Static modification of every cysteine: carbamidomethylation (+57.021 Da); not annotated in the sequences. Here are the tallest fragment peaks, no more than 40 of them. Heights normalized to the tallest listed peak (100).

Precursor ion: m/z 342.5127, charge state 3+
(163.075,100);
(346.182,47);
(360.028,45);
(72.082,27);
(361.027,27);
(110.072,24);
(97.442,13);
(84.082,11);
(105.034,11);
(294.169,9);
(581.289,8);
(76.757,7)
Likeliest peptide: RHEASVGGGR
Confidence: 90%
PTMs: none
Elemental formula: C40H68N18O14
Precursor mass error: +0.0 ppm
Protein's organism: Mus musculus
Measured neutral mass: 1024.516 Da
Order not fixed by the main ion series: R1-H2, E3-S5, G7-R10
Annotation: 346.182 [y4+], 72.082 [imm V], 110.072 [imm H], 294.169 [b2+], 581.289 [b5+]

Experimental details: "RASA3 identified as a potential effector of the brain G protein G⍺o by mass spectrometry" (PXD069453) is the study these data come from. The sample originates from Mus musculus. Experimental condition: material: whole brain lysate immunoprecipitate; treatment: anti-Gαo IP, GTPγS; dose: 100 µM nucleotide; extract: gel plug in-gel tryptic digest. Digestion of the proteins employed trypsin. Data acquired on Q Exactive Plus.